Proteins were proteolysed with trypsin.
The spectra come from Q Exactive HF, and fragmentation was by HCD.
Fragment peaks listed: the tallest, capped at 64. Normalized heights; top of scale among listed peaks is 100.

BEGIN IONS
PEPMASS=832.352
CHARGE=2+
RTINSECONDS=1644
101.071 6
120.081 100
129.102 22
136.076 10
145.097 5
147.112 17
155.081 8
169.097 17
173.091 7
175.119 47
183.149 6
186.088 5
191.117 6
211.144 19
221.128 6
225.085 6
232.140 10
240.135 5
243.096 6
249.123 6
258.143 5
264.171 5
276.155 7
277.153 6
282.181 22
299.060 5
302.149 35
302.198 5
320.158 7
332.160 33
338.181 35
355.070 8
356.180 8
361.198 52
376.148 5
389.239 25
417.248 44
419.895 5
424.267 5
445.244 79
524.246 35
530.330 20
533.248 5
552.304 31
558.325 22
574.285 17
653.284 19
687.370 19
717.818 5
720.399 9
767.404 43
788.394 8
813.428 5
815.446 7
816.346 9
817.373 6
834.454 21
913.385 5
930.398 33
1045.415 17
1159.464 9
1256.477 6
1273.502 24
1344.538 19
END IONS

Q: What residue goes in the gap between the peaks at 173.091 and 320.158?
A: Subtraction gives 147.067, which matches the residue mass of phenylalanine (F) (147.068).

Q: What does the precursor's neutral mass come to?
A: In daltons, 1662.689, from (m/z − 1.00728) × 2.

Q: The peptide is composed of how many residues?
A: Number of residues: 14.

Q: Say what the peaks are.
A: 175.119: y1 +R, 338.181: y2 +Y, 524.246: y4 +GE, 653.284: y5 +E, 816.346: y6 +Y, 930.398: y7 +N, 1045.415: y8 +D, 1159.464: y9 +N, 1273.502: y10 +N, 1344.538: y11 +A, 173.091: b2 +AT, 320.158: b3 +F, 1256.477: y10-NH3, 155.081: b2-H2O, 302.149: b3-H2O, 145.097: a2, 120.081: F immonium, 136.076: Y immonium

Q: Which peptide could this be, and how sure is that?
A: ATFANNDNYEGEYR (0.99)